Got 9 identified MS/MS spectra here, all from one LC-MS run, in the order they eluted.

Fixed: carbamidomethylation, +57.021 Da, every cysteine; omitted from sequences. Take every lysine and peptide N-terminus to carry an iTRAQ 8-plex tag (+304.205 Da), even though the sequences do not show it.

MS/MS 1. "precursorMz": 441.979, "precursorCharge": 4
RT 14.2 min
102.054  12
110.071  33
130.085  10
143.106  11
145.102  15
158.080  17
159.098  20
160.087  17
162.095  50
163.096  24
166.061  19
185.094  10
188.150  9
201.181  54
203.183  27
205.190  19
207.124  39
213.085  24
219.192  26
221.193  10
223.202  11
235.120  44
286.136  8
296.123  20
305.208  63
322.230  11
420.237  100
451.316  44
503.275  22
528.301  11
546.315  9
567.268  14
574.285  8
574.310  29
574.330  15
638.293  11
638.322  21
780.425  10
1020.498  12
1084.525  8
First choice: DM[Oxidation]APHPDTEK
Reliability: probable, 90%
Lower-ranked matches: none found
Measured neutral mass: 1763.887 Da
Assignments: 420.237 -> b1+; 451.316 -> y1+; 110.071 -> imm H; 574.310 -> b3-CH4SO+; 503.275 -> b2-CH4SO+; 638.322 -> b3+; 567.268 -> b2+; 1020.498 -> b7-CH4SO+; 102.054 -> imm E

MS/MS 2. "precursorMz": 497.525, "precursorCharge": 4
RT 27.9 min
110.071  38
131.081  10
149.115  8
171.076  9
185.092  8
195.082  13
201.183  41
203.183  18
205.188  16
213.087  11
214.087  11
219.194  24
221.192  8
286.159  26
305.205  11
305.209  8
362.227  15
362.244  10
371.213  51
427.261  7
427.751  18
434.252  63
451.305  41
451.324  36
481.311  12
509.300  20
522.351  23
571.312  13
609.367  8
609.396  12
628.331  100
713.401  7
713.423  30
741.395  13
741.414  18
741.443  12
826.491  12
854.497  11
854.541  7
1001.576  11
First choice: EHGLIFM[Oxidation]ETSAK
Reliability: secure, 99%
Lower-ranked matches: none found
Measured neutral mass: 1986.071 Da
Assignments: 628.331 -> b3+; 434.252 -> b1+; 371.213 -> b4++; 110.071 -> imm H; 713.423 -> a4+; 286.159 -> b2++; 522.351 -> y2+; 427.751 -> b5++; 741.414 -> b4+; 571.312 -> b2+; 854.497 -> b5+; 305.209 -> cleaved tag

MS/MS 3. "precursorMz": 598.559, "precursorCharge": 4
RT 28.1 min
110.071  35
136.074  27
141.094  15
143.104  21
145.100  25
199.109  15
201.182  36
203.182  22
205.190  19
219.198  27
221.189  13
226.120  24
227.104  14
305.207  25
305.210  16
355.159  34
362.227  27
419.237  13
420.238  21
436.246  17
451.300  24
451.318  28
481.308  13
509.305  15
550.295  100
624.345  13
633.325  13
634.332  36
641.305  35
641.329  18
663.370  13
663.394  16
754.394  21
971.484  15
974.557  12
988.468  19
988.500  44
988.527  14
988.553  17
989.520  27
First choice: MNLASEPQEVPHIGSAHNR
Reliability: probable, 90%
Lower-ranked matches: none found
Measured neutral mass: 2390.207 Da
Assignments: 550.295 -> b2+; 988.500 -> y9+; 641.305 -> y6+; 110.071 -> imm H; 355.159 -> int(EPQ); 754.394 -> y7+; 436.246 -> b1+; 305.210 -> cleaved tag; 971.484 -> y9-NH3+; 663.370 -> b3+

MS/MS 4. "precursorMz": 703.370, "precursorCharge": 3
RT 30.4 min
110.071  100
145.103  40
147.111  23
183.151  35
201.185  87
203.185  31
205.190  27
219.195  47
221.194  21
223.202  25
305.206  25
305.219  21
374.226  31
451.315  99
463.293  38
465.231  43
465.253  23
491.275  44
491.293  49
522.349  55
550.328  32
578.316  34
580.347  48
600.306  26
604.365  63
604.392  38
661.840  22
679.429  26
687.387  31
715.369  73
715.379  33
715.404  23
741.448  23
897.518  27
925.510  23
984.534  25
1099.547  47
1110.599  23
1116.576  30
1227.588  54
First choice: WLHNEDQMAVEK
Reliability: secure, 99%
Lower-ranked matches: none found
Measured neutral mass: 2107.088 Da
Assignments: 110.071 -> imm H; 451.315 -> y1+; 604.365 -> b2+; 1227.588 -> b7+; 491.293 -> b1+; 1099.547 -> b6+; 463.293 -> a1+; 679.429 -> y3+; 984.534 -> b5+; 741.448 -> b3+

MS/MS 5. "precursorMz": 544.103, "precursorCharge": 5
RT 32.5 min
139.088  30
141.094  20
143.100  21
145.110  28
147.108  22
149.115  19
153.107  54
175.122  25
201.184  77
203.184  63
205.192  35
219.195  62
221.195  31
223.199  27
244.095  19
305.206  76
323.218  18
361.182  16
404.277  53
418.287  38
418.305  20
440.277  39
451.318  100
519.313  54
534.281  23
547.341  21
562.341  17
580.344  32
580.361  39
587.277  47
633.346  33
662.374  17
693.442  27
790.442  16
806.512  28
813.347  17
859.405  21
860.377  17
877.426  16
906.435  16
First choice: VDNEDMNKDQILLEK
Reliability: secure, 99%
Lower-ranked matches: none found
Measured neutral mass: 2715.479 Da
Assignments: 451.318 -> y1+; 519.313 -> b2+; 404.277 -> b1+; 580.361 -> y2+; 633.346 -> b3+; 693.442 -> y3+; 859.405 -> b5-H2O+; 562.341 -> y2-H2O+; 662.374 -> int(NKD); 877.426 -> b5+

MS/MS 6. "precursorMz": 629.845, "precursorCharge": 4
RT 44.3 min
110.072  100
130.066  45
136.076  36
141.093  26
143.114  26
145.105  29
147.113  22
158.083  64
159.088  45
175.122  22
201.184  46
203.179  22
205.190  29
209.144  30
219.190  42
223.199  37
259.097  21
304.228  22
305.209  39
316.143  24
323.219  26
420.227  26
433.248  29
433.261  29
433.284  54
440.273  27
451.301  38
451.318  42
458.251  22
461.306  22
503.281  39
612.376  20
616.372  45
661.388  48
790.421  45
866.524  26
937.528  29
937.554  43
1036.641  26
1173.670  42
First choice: QVEEWGNPVHVAHILGASLR
Reliability: probable, 90%
Lower-ranked matches: none found
Measured neutral mass: 2515.351 Da
Assignments: 110.072 -> imm H; 661.388 -> b3+; 616.372 -> y6+; 790.421 -> b4+; 937.554 -> y9+; 1173.670 -> y11+; 866.524 -> y8+; 1036.641 -> y10+; 175.122 -> y1+

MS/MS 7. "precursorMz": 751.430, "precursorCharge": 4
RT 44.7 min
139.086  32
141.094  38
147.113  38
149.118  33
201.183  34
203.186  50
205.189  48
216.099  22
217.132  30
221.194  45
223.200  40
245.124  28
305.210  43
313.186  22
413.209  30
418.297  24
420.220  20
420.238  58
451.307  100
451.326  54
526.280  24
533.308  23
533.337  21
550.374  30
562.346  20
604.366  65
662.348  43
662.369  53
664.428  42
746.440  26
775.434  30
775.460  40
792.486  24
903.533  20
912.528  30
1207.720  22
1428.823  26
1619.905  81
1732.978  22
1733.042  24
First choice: DIEIKPSVELPFNTFNVK
Reliability: probable, 90%
Lower-ranked matches: none found
Measured neutral mass: 3001.691 Da
Assignments: 420.238 -> b1+; 451.326 -> y1+; 662.369 -> b3+; 664.428 -> y3+; 775.460 -> b4+; 912.528 -> y5+; 1733.042 -> b10+

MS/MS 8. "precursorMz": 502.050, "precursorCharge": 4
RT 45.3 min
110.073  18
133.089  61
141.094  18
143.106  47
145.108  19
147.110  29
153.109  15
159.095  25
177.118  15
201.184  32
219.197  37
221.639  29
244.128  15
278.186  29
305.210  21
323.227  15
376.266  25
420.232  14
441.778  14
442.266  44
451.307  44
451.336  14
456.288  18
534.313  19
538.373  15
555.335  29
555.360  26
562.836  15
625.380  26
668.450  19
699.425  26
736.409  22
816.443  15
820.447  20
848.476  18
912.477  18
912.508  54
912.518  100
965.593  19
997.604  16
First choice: HLIEDLIIESSK
Reliability: probable, 90%
Lower-ranked matches: none found
Measured neutral mass: 2004.171 Da
Assignments: 912.508 -> b5+; 442.266 -> b1+; 278.186 -> b2++; 221.639 -> b1++; 555.360 -> b2+; 625.380 -> y3+; 736.409 -> y4-H2O+; 305.210 -> cleaved tag; 668.450 -> b3+; 110.073 -> imm H

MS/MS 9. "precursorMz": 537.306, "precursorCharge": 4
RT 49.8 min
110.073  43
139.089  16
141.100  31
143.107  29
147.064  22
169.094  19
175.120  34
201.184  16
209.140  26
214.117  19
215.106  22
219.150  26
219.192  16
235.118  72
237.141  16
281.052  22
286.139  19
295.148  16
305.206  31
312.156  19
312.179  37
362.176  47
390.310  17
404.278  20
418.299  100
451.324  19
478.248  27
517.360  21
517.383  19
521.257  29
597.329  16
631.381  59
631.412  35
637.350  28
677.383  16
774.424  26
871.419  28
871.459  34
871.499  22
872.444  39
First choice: IVNVFVDALPHVPEHR
Reliability: probable, 90%
Lower-ranked matches: none found
Measured neutral mass: 2145.195 Da
Assignments: 418.299 -> b1+; 362.176 -> int(FVD); 110.073 -> imm H; 312.179 -> y2+; 631.412 -> b3+; 871.459 -> y7+; 175.120 -> y1+; 637.350 -> y5+

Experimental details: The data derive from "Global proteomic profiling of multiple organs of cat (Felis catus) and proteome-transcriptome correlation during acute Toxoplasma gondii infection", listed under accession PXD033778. Source species: Felis catus. Sample details: time: 7 days post-infection. Protease used: trypsin. Mass spectrometer: TripleTOF 5600.